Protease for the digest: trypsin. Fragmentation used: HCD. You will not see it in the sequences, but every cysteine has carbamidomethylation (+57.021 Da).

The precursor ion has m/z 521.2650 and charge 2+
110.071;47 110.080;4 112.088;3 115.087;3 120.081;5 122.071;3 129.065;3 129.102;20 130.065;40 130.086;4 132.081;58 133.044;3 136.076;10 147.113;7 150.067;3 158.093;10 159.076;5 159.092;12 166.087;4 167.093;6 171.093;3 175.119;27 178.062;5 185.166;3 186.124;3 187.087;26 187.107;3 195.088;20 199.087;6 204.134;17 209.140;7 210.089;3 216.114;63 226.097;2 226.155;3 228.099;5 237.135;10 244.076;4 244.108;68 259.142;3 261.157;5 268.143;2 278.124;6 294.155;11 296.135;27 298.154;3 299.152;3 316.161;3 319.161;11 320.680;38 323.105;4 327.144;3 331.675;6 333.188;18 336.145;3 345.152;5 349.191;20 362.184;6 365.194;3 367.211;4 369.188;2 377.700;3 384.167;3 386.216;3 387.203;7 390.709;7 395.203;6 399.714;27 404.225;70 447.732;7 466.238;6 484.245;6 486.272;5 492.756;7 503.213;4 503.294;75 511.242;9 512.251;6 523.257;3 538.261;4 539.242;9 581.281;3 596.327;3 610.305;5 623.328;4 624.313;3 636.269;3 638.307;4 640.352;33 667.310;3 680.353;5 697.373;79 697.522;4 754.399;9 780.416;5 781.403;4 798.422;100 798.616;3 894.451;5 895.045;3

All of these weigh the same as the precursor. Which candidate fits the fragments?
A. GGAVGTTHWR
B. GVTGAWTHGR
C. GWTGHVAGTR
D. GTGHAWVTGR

The peptide is GWTGHVAGTR (C). Count of matched b and y ions: 2 for A, 2 for B, 15 for C and 4 for D.

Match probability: 0.99
Peaks accounted for: immonium H 110.071; immonium R-NH3 112.088; internal AG 129.065; y1-NH3 158.093; internal TG 159.076; immonium W 159.092; internal GH-CO 167.093; y1 175.119; internal GH 195.088; internal HV-CO 209.140; a2 216.114; b2-H2O 226.097; internal HV 237.135; b2 244.108; y2-NH3 259.142; internal TGH-H2O 278.124; internal GHV 294.155; internal TGH 296.135; y3-NH3 316.161; y6++ 320.680; b3-H2O 327.144; y3 333.188; b3 345.152; y7++ 349.191; internal GHVA 365.194; b4-H2O 384.167; y4-H2O 386.216; y4-NH3 387.203; y8-H2O++ 390.709; internal TGHV 395.203; y8++ 399.714; y4 404.225; y9-NH3++ 484.245; y9++ 492.756; y5 503.294; a5 511.242; b5 539.242; a6 610.305; y6-NH3 623.328; b6 638.307; y6 640.352; y7-NH3 680.353; y7 697.373; y8-H2O 780.416; y8 798.422